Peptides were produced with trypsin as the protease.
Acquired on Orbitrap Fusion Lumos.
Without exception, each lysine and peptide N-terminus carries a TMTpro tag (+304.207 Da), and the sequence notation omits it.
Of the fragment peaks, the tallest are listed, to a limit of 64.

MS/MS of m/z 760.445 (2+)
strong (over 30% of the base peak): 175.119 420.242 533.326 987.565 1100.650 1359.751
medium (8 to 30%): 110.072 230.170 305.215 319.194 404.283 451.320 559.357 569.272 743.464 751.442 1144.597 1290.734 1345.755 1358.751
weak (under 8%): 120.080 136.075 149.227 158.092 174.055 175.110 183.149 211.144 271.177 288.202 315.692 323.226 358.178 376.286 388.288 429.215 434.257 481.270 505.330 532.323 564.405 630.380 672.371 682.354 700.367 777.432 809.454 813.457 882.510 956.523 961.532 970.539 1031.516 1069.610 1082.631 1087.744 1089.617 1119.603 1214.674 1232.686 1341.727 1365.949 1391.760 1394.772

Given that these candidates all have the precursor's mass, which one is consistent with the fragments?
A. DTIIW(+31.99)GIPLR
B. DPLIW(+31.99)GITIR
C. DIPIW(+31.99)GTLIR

The answer is DIPIW(+31.99)GTLIR, option C. Count of matched b and y ions: 6 for A, 11 for B and 13 for C.

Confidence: 0.90
Assignments: 158.092 (y1-NH3+); 175.119 (y1+); 183.149 (internal IP-CO); 211.144 (internal IP); 271.177 (y2-NH3+); 288.202 (y2+); 305.215 (cleaved tag); 420.242 (b1+); 429.215 (internal PIW(+31.99)); 505.330 (a2+); 533.326 (b2+); 559.357 (y5+); 630.380 (b3+); 700.367 (internal PIW(+31.99)GTL); 743.464 (b4+); 751.442 (parent-H2O++); 777.432 (y6+); 961.532 (b5+); 970.539 (y8-NH3+); 987.565 (y8+); 1082.631 (y9-H2O+); 1100.650 (y9+); 1119.603 (b7+); 1214.674 (b8-H2O+); 1232.686 (b8+)